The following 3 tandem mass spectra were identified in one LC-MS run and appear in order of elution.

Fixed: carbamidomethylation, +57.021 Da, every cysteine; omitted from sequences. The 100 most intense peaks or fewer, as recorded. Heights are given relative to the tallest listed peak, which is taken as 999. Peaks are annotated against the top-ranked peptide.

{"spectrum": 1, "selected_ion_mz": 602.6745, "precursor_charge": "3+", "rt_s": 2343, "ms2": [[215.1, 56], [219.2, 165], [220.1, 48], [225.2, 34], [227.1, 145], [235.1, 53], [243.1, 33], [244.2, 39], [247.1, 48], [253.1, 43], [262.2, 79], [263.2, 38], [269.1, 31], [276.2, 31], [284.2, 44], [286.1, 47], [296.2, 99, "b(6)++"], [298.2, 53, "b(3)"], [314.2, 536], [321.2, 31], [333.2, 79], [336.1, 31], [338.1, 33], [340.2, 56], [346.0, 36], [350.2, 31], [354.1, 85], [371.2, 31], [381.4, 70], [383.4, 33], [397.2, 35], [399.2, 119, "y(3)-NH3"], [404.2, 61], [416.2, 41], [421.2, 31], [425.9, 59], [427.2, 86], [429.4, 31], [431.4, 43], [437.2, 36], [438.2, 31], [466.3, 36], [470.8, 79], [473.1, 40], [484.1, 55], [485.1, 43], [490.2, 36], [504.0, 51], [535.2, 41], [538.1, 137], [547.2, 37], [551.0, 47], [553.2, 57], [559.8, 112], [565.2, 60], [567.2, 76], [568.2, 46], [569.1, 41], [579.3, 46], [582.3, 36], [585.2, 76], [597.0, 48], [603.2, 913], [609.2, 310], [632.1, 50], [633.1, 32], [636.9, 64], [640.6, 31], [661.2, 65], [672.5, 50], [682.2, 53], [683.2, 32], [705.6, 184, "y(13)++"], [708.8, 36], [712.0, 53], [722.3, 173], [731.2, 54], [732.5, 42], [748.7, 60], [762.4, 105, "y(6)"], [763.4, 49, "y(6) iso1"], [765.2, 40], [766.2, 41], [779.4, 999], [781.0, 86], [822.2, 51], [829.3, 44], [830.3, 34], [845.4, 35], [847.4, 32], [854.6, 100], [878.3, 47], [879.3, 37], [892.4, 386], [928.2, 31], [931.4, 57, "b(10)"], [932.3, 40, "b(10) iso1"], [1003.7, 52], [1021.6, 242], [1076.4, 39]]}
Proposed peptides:
1) LAIVHGGGPEITNMLKR (prob. 0.90)
Precursor mass error: +1.9 ppm; Protein: Acetylglutamate kinase (argB, P68729); Protein's organism: Bacillus subtilis; Measured neutral mass: 1805.002 Da

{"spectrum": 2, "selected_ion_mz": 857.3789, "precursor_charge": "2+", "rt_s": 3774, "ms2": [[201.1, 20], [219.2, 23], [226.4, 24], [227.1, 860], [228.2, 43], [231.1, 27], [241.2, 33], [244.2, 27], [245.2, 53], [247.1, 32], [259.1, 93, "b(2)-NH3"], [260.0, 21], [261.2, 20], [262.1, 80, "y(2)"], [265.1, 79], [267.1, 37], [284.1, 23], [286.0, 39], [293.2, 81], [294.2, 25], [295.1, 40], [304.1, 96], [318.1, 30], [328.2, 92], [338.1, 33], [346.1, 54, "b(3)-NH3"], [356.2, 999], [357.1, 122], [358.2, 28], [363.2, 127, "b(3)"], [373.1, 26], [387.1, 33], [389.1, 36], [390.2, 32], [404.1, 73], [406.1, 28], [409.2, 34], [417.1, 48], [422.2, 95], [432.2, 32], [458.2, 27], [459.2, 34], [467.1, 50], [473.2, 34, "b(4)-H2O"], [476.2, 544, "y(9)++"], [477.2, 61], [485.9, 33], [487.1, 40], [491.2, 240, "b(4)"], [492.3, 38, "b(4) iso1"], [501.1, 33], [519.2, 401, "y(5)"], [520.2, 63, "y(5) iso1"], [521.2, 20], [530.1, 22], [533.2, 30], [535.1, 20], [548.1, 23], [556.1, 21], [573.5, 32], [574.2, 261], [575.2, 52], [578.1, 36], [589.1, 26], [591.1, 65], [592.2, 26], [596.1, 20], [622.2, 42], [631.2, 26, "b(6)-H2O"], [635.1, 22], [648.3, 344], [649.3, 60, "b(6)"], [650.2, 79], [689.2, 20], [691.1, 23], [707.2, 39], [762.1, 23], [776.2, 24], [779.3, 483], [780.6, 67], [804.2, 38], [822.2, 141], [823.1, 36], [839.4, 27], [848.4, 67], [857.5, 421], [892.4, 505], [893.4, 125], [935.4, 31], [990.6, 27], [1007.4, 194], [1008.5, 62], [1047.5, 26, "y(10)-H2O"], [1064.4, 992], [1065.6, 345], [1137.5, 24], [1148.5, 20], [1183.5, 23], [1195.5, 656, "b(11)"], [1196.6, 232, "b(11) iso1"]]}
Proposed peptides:
1) KM(+15.99)SQASNPYGDGEASR (prob. 0.90)
Precursor mass error: +0.5 ppm; Protein: UDP-N-acetylglucosamine 2-epimerase (mnaA, P39131); Protein's organism: Bacillus subtilis; Measured neutral mass: 1712.743 Da

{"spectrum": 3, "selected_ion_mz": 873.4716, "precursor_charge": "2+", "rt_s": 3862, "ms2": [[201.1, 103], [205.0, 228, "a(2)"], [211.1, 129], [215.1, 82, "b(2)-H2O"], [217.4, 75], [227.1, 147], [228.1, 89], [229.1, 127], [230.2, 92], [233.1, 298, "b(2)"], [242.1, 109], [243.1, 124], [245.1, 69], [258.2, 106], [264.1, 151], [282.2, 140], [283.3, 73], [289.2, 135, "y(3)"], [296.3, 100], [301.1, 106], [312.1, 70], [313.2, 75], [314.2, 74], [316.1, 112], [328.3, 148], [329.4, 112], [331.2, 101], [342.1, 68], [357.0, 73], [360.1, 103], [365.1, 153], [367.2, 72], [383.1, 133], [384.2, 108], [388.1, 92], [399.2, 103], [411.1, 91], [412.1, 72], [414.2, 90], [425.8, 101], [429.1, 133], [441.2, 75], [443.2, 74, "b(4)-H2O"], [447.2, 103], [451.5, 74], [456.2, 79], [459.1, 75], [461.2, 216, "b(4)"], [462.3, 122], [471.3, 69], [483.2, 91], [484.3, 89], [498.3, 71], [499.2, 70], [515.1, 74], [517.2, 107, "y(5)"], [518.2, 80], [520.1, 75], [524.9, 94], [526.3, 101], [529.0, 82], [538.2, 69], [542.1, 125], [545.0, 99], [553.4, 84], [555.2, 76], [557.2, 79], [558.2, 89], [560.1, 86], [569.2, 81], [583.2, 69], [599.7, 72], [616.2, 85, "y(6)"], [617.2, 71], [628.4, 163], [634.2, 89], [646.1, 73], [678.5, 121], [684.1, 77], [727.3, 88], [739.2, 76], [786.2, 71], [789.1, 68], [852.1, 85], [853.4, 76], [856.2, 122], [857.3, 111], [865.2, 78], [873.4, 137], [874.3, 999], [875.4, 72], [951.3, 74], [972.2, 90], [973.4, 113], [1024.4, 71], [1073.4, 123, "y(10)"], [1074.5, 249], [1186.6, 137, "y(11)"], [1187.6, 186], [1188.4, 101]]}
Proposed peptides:
1) TMLDVLTDQLVEVAAK (prob. 0.99)
Precursor mass error: +0.3 ppm; Protein: DNA replication and repair protein RecF (recF, P05651); Protein's organism: Bacillus subtilis; Measured neutral mass: 1744.929 Da

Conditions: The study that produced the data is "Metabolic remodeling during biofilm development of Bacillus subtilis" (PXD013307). The origin of the sample is Bacillus subtilis subsp. subtilis NCIB 3610 = ATCC 6051 = DSM 10. Recorded for this sample: strain: NCIB 3610; material: pellicle biofilm cells; time: 28 h. The protease here was trypsin. Fragmented using HCD. Fragment tolerance: 0.5 m/z.